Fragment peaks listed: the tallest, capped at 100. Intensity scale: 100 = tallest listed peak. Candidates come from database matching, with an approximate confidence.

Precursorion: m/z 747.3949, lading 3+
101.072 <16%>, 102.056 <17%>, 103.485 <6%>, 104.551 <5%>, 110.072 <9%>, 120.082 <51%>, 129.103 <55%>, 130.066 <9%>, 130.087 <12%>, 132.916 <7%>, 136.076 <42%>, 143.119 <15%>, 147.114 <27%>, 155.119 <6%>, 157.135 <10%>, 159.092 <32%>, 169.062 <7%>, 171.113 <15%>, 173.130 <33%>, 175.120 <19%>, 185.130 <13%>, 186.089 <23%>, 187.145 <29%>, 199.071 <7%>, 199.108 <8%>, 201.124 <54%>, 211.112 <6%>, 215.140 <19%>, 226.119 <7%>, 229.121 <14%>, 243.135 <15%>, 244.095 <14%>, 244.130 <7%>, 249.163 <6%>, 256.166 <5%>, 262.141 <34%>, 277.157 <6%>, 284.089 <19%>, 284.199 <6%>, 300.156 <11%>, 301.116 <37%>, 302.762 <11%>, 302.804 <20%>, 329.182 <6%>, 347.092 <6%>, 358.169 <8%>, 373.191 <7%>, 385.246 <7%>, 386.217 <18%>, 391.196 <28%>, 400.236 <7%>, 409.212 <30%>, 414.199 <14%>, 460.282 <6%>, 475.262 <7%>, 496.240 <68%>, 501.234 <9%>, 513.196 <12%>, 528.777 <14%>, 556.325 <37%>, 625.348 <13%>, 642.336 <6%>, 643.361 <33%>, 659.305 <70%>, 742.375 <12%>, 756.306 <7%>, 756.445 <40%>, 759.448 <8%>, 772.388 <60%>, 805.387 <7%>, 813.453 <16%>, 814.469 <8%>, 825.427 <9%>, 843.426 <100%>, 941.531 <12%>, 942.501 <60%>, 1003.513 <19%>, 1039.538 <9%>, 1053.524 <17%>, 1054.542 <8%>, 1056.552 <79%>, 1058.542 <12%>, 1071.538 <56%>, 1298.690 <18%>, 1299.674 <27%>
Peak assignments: 101.072 immonium Q | 102.056 immonium E | 120.082 immonium F | 129.103 y1-H2O | 130.087 y1-NH3 | 136.076 immonium Y | 143.119 int GL-CO | 147.114 y1 | 157.135 int AL-CO | 159.092 immonium W | 171.113 int GL | 173.130 int LS-CO | 185.130 int AL | 186.089 int GQ | 201.124 int LS | 215.140 int IE-CO | 229.121 int DI | 243.135 int IE | 244.095 int QD | 244.130 y2-H2O | 249.163 int LY-CO | 262.141 y2 | 277.157 int LY | 284.199 int VAL | 300.156 int EVA | 301.116 int GQD | 329.182 int AGLS | 386.217 b3 | 391.196 y3-H2O | 409.212 y3 | 414.199 int IGQD | 496.240 y4 | 513.196 int YSFD | 528.777 b10^2 | 556.325 b5 | 625.348 b6-H2O | 643.361 b6 | 659.305 y5 | 756.445 b7 | 772.388 y6 | 813.453 b8 | 825.427 y7-H2O | 843.426 y7 | 941.531 b9 | 942.501 y8 | 1039.538 b10-NH3 | 1053.524 y9-H2O | 1056.552 b10 | 1071.538 y9 | 1298.690 b12
Rank 1: KWAGLSIGQDIEVALYSFDK
Est. probability: 0.99
Modifications: none
Molecular formula: C104H158N24O31
Precursor error: +4.6 ppm
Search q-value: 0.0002
Measured neutral mass: 2239.163 Da

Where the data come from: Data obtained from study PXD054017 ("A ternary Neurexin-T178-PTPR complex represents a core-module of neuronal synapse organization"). Organisms in this study: Mus musculus and Rattus norvegicus. The protease used was trypsin. Note that fragmentation was by HCD.